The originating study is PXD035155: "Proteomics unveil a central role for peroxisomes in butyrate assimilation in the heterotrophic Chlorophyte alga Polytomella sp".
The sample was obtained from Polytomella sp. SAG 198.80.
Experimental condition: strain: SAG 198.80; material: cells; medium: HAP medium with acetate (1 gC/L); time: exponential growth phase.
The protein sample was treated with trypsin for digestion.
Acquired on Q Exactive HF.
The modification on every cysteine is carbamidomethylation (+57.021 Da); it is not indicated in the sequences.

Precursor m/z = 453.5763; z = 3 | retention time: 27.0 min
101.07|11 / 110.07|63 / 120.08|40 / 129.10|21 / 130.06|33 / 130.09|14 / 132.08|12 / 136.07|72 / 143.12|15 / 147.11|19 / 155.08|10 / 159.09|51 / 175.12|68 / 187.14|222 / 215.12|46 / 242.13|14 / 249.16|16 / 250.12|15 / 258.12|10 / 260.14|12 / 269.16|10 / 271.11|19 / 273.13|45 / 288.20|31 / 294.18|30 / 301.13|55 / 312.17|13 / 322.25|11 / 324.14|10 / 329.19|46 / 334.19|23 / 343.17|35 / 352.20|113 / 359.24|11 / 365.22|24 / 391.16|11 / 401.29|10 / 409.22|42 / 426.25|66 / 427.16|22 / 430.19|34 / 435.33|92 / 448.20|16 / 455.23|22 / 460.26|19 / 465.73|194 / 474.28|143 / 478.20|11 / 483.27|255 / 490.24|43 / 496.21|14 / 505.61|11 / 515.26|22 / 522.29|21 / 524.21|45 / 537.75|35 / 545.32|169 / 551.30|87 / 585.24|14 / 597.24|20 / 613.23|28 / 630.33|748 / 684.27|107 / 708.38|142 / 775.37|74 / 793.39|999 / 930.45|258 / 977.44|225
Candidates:
1. TITLHYFGPPGR (99%)
Modified residues: none; Molecular formula: C64H95N17O16; Calculated monoisotopic mass: 1357.7143 Da; Explained intensity: 64%; Backbone bonds with an ion: 7 of 11; Protein match: Glutathione S-transferase (PPAR00522_LOCUS2327, A0A7S0ULC7); Precursor neutral mass: 1357.707 Da; Order not shown by the fragments: T1-L4, P10-G11
Fragment assignments: 110.07 = immonium H; 120.08 = immonium F; 136.07 = immonium Y; 155.08 = internal GP; 175.12 = y1; 187.14 = a2; 273.13 = internal HY-CO; 301.13 = internal HY; 312.17 = y3-NH3; 329.19 = y3; 334.19 = internal TLH-H2O; 352.20 = internal TLH; 409.22 = y4-NH3; 426.25 = y4; 465.73 = y8++; 483.27 = y5; 515.26 = internal TLHY; 630.33 = y6; 793.39 = y7; 930.45 = y8